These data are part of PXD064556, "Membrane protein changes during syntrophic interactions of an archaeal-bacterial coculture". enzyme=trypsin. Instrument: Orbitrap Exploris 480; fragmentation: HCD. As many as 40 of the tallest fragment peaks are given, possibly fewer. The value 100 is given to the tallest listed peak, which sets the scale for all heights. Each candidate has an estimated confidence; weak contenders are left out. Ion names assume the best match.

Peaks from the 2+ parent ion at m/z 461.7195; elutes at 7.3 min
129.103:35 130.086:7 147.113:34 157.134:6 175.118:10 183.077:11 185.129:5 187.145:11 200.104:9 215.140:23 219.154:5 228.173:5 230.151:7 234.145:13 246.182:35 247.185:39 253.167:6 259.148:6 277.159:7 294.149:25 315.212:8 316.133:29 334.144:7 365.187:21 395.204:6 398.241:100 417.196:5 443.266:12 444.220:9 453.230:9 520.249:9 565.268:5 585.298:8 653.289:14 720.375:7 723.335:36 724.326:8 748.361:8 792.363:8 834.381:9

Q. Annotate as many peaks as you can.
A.
y7	723.335
y1-H2O	129.103
y1	147.113
y3	365.187
b2-NH3	183.077
b2	200.104
y8-NH3	834.381
y1-NH3	130.086
y5	565.268
y8-H2O(2+)	417.196

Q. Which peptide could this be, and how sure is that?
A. AQGTAESMK - very high
Probably mixed in: LREEGYR, 2+, precursor 461.74. Ions: y1 175.118, y3 395.204, b5 585.298, y5 653.289, b6 748.361